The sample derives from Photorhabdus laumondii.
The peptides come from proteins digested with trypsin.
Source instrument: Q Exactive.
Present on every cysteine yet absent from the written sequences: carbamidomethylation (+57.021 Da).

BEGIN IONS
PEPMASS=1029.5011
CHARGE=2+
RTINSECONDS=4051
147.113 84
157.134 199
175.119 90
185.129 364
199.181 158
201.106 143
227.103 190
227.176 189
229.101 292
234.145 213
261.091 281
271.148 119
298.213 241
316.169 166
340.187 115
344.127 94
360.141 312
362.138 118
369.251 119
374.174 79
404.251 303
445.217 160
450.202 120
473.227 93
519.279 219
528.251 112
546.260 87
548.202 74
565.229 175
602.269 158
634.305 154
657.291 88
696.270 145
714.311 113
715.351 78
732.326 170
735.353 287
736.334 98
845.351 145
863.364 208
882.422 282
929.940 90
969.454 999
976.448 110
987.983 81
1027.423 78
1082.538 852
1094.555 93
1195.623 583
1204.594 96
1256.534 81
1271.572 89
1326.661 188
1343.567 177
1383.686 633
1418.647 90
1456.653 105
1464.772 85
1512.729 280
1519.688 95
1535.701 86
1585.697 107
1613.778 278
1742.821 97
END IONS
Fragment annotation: 147.113 -> y1 | 234.145 -> y2 | 404.251 -> y4 | 519.279 -> y5 | 634.305 -> y6 | 735.353 -> y7 | 882.422 -> y8 | 969.454 -> y9 | 1082.538 -> y10 | 1195.623 -> y11 | 1326.661 -> y12 | 1383.686 -> y13 | 1512.729 -> y14 | 1613.778 -> y15 | 1742.821 -> y16 | 185.129 -> b2 | 316.169 -> b3 | 445.217 -> b4 | 546.260 -> b5 | 732.326 -> b7 | 863.364 -> b8 | 976.448 -> b9 | 528.251 -> b5-18 | 657.291 -> b6-18 | 714.311 -> b7-18 | 845.351 -> b8-18 | 157.134 -> a2 | 199.181 -> int(II-28) | 227.176 -> int(II) | 261.091 -> int(ME) | 344.127 -> int(MET-18) | 360.141 -> int(ETE) | 362.138 -> int(MET) | 374.174 -> int(LME)
Top candidate: ALMETEGMIISFTDDGISK
Reliability: 90%
Not ruled out: none
Modifications: none; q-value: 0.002; From protein: ATP-dependent protease ATPase subunit HslU (hslU, Q7MYC1); Residues: 357-375; Observed mass: 2056.988 Da